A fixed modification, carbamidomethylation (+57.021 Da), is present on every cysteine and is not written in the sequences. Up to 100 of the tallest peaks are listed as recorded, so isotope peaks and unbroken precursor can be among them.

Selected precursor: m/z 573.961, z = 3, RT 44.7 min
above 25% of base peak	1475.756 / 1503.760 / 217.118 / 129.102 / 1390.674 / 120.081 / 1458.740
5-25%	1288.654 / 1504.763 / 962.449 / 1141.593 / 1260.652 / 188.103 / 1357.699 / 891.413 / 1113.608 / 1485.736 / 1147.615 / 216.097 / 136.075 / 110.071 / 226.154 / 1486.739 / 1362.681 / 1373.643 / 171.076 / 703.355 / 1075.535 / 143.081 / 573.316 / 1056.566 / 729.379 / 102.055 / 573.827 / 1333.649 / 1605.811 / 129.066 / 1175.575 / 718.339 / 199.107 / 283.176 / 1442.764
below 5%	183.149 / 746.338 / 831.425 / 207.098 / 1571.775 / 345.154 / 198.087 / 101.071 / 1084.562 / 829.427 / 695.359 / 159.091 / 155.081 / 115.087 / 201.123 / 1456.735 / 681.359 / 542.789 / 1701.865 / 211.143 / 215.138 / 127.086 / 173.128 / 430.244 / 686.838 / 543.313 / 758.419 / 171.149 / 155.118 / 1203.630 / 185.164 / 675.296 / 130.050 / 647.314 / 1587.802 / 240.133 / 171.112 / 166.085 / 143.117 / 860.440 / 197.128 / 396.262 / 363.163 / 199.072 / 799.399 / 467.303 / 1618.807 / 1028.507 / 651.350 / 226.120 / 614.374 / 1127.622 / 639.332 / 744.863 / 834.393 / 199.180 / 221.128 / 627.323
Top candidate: NTFGPKIAGMCRGIPT (confidence 98%)
Formula: C74H122N22O21S2
Monoisotopic mass: 1718.8596 Da
Share of listed intensity explained: 63%
Cleavages seen: 12 of 15
Protein match: Gastrokine-1 (Gkn1, Q9CR36)
Precursor neutral mass: 1718.861 Da
Residues the ladder does not order: G4-P5, C11-R12, P15-T16
Labelled peaks:
| m/z | ion |
|---|---|
| 101.071 | AG-CO internal |
| 102.055 | y1-H2O |
| 120.081 | imm F |
| 127.086 | GP-CO internal |
| 129.066 | AG internal |
| 143.117 | GI-CO internal |
| 155.081 | GP internal |
| 171.112 | GI internal |
| 183.149 | IP-CO internal |
| 188.103 | a2 |
| 198.087 | b2-H2O |
| 199.072 | b2-NH3 |
| 199.107 | y2-H2O |
| 211.143 | IP internal |
| 216.097 | b2 |
| 217.118 | y2 |
| 226.154 | PK internal |
| 283.176 | GPK internal |
| 345.154 | b3-H2O |
| 363.163 | b3 |
| 396.262 | GPKI internal |
| 430.244 | FGPK internal |
| 627.323 | b6-H2O |
| 686.838 | b13-H2O²⁺ |
| 703.355 | y6 |
| 758.419 | b7 |
| 834.393 | y7 |
| 860.440 | parent²⁺ |
| 891.413 | y8 |
| 962.449 | y9 |
| 1075.535 | y10 |
| 1203.630 | y11 |
| 1333.649 | b12 |
| 1357.699 | y13 |
| 1362.681 | a13 |
| 1373.643 | b13-NH3 |
| 1390.674 | b13 |
| 1475.756 | a14 |
| 1485.736 | b14-H2O |
| 1486.739 | b14-H2O iso1 |
| 1503.760 | b14 |
| 1504.763 | b14 iso1 |
| 1587.802 | y15-H2O |
| 1605.811 | y15 |

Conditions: The analysed material came from Mus musculus. Conditions of this sample: extract: 80% acetonitrile supernatant, HLB solid phase extraction, reduced and alkylated peptides. No enzymatic digestion preceded the measurement of these peptides. The experiment used Q Exactive as its mass spectrometer.